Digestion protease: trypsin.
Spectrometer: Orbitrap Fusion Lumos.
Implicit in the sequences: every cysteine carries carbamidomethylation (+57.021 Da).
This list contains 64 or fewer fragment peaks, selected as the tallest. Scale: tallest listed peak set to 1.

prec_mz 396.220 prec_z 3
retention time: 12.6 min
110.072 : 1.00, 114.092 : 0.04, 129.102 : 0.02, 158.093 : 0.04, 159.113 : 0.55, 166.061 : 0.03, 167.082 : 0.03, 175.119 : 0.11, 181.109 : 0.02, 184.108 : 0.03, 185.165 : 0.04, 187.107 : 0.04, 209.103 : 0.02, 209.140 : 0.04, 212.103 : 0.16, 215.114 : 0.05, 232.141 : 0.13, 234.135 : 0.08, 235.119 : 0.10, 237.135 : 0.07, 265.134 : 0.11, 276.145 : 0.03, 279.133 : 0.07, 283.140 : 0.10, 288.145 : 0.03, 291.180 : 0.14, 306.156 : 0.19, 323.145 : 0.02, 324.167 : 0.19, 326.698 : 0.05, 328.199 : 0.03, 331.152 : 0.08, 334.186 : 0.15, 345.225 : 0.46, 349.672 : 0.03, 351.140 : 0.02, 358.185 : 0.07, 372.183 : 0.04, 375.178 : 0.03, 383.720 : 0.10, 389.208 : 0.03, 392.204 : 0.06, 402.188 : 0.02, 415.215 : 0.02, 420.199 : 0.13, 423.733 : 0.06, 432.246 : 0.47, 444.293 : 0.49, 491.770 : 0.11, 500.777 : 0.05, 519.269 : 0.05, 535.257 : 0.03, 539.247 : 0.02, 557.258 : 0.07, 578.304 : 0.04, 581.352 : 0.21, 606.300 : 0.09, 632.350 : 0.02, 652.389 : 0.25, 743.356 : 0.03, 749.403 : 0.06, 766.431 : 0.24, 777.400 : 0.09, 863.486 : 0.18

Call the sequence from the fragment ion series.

Precursor m/z 396.220 at 3+ works out to 1185.638 Da neutral mass.

y series | from C-terminus | start H2O + H+ (19.018):
y1 175.119: +156.101 = R
y2 232.141: +57.022 = G
y3 345.225: +113.084 = L/I
y4 444.293: +99.068 = V
y5 581.352: +137.059 = H
y6 652.389: +71.037 = A
y7 766.431: +114.042 = N
y8 863.486: +97.055 = P
From the last y ion to the intact peptide (MH+): 323.16 = residues left unassigned

The b series goes from the N-terminus, and its starting value is a proton (1.007):
b2 187.107: +186.100 = a gap (could be S + V, in either order)
b3 324.167: +137.060 = H
b5 535.257: +211.090 = a gap (could be N + P, in either order)
b6 606.300: +71.043 = A
b7 743.356: +137.056 = H

Together the steps give (186.100 Da)HPNAHVLGR, with each open stretch written as its mass. L is written for L/I.

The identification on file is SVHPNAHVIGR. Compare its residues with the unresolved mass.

SV weighs 186.100, for the gap of 186.100.
Peptide mass: 1185.637 Da (calculated).

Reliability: 0.99
Matched peaks: y1 175.119 | y2 232.141 | y3 345.225 | y4 444.293 | y5 581.352 | y5^2+ 291.180 | y6 652.389 | y6^2+ 326.698 | y7 766.431 | y7^2+ 383.720 | y8 863.486 | y8^2+ 432.246 | y9^2+ 500.777 | y9^3+ 334.186 | b2 187.107 | b3 324.167 | b5 535.257 | b6 606.300 | b7 743.356 | b7^2+ 372.183 | y1-NH3 158.093 | y2-NH3 215.114 | y3-NH3 328.199 | y7-NH3 749.403 | y8-NH3^2+ 423.733 | b3-H2O 306.156 | a2 159.113 | a6 578.304 | AH-CO internal 181.109 | PN-CO internal 184.108 | AH internal 209.103 | VH-CO internal 209.140 | PN internal 212.103 | HP internal 235.119 | VH internal 237.135 | PNA internal 283.140 | NAH internal 323.145 | HPNA internal 420.199 | PNAHV internal 519.269 | PNAHVI internal 632.350 | Imm-H 110.072